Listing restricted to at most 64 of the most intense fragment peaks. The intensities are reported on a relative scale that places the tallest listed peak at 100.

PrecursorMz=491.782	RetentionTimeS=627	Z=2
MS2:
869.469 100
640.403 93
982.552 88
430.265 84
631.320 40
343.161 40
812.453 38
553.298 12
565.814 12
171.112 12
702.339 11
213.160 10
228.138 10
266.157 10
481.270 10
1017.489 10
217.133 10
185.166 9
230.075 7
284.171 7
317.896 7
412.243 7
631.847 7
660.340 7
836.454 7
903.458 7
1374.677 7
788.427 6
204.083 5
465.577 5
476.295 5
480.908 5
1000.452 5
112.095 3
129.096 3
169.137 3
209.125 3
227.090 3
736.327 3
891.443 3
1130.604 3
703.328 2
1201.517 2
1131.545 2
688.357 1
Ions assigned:
y4: 430.265
y6 +PI: 640.403
y8 +GD: 812.453
y9 +G: 869.469
b2 +IG: 171.112
b4 +GD: 343.161
b6 +PI: 553.298
b9 +PSV: 836.454
prec: 982.552
internal-GGD: 230.075
Peptide call: IGGDPIPSVK
Confidence: 0.99
Alternative assignments: none found
Modified residues: none
Elemental formula: C44H75N11O14
Theoretical neutral mass: 981.5495 Da
Bond coverage: 5 of 9
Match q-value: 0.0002
Organism: Dicentrarchus labrax
Order not fixed by the main ion series: G3-D4, P5-I6, P7-V9

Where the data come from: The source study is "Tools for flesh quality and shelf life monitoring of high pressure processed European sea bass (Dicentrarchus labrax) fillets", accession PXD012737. This sample is of Dicentrarchus labrax origin. Digestion protease: trypsin. Source instrument: TripleTOF 5600.